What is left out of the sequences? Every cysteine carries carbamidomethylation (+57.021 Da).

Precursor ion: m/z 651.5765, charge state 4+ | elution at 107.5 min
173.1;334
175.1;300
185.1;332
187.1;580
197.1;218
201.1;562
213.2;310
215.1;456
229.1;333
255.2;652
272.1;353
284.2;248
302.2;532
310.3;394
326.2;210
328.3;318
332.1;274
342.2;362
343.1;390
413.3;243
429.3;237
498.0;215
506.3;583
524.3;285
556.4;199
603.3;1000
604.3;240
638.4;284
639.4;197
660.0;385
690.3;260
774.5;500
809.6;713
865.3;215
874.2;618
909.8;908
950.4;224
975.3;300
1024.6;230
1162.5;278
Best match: LTILDVMAEAIDRPDEMSPYAPR (0.99)
Chemical formula: C113H183N29O37S2 | Intensity explained: 70% | Cleavages seen: 16 of 22 | Order not shown by the fragments: L1-T2, L4-D5, A10-D12, P14-D15, E16-M17
Fragment matches: [(175.1, "y1 +R"), (272.1, "y2 +P"), (343.1, "y3 +A"), (506.3, "y4 +Y"), (603.3, "y5 +P"), (302.2, "y5++"), (690.3, "y6 +S"), (950.4, "y8 +EM"), (1162.5, "y10 +PD"), (660.0, "y11++ +R"), (809.6, "y14++ +AID"), (874.2, "y15++ +E"), (909.8, "y16++ +A"), (975.3, "y17++ +M"), (1024.6, "y18++ +V"), (215.1, "b2 +LT"), (328.3, "b3 +I"), (556.4, "b5 +LD"), (429.3, "b8++ +VMA"), (255.2, "y2-NH3"), (326.2, "y3-NH3"), (197.1, "b2-H2O"), (638.4, "b6-NH3"), (187.1, "a2"), (413.3, "a4"), (604.3, "y5 iso1")]

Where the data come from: The sample was obtained from Mycolicibacterium smegmatis. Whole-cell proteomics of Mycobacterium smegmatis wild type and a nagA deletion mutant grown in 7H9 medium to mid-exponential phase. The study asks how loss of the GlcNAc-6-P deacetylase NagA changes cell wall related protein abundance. Recorded for this sample: material: whole cells; medium: Middlebrook 7H9; time: mid-exponential phase (OD600 0.8); genotype: nagA deletion mutant. Digestion enzyme: trypsin. The spectra were recorded on Orbitrap Fusion. Fragment tolerance: 0.5 m/z.